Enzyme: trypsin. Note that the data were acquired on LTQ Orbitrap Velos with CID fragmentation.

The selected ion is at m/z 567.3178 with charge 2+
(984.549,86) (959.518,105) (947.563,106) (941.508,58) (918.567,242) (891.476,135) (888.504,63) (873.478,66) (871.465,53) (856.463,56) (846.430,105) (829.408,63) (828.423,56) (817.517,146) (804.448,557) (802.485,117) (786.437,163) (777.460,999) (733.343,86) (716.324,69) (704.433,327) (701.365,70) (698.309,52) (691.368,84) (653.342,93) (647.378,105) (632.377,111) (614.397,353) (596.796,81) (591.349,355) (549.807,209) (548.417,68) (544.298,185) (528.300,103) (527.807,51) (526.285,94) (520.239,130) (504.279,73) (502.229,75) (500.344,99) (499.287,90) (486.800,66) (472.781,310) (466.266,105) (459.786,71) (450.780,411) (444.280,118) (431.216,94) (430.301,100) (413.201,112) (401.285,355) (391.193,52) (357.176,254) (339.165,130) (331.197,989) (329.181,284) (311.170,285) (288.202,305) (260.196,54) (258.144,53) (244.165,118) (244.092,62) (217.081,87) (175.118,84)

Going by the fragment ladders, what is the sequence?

The precursor appears at m/z 567.3178 with charge 2+; its neutral mass is 1132.621 Da.

y ions, from the C-terminus, starting at water plus a proton (19.018):
y1 175.118: +156.100 = R
y2 288.202: +113.084 = L/I
y3 401.285: +113.083 = L/I
y5 614.397: +213.112 = possibly G + R, or N + V
y6 777.460: +163.063 = Y
y8 947.563: +170.103 = possibly A + V, or G + L/I
From the end of the y ladder to the whole peptide (MH+): 186.07 = possibly W, or A + D, or E + G

b series, N-terminal residue first, counted from a proton (1.007):
b? 244.092: +243.085 = possibly D + Q, or E + N, or G + W
b? 357.176: +113.084 = L/I
b? 520.239: +163.063 = Y
b? 733.343: +213.104 = possibly G + R, or N + V
b? 846.430: +113.087 = L/I
b? 959.518: +113.088 = L/I
Remainder from the last b ion to MH+ minus water: 156.10 = R

Given the precursor mass, the b ion at 244.092 and the y ion at 947.563 break bonds that are 57.02 apart: G

These steps get as far as [gap 186.07]GLY[gap 213.104]LLR, leaving the gaps open. Each L may be isoleucine.

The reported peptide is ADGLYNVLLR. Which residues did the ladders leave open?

Gap 186.07 -> AD (186.064)
Gap 213.104 -> NV (213.111)
Whole peptide: calculated 1132.624 Da, measured 1132.621.

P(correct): 99%
Peak assignments:
175.118	y1
244.092	b3
288.202	y2
329.181	a4
339.165	b4-H2O
357.176	b4
401.285	y3
502.229	b5-H2O
520.239	b5
614.397	y5
716.324	b7-NH3
733.343	b7
777.460	y6
828.423	b8-H2O
829.408	b8-NH3
846.430	b8
941.508	b9-H2O
947.563	y8
959.518	b9